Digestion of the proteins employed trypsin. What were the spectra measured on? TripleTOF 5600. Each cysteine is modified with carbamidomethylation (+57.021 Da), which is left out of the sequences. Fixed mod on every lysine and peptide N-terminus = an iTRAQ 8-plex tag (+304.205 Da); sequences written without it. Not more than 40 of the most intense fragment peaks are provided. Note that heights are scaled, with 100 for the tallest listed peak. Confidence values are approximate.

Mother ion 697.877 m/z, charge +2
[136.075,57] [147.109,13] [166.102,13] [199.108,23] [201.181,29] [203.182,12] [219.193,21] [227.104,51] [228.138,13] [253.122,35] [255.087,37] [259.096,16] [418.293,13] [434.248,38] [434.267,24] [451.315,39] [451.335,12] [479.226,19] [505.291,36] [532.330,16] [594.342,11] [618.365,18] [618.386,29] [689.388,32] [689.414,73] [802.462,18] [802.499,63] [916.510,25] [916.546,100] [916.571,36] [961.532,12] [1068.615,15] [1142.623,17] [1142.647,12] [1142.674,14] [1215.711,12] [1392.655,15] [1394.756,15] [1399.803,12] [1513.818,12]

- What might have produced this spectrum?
  EALALNPEYA 0.99

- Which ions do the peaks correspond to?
  136.075 = immonium Y; 199.108 = int. PE-CO; 227.104 = int. PE; 253.122 = y2; 434.248 = b1; 505.291 = b2; 618.386 = b3; 689.414 = b4; 802.499 = b5; 916.546 = b6; 1142.647 = b8; 1394.756 = precursor

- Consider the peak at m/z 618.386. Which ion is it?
  Assignment for m/z 618.386: b3, i.e. the first 3 residues (EAL), charge 1+.

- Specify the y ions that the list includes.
  y2.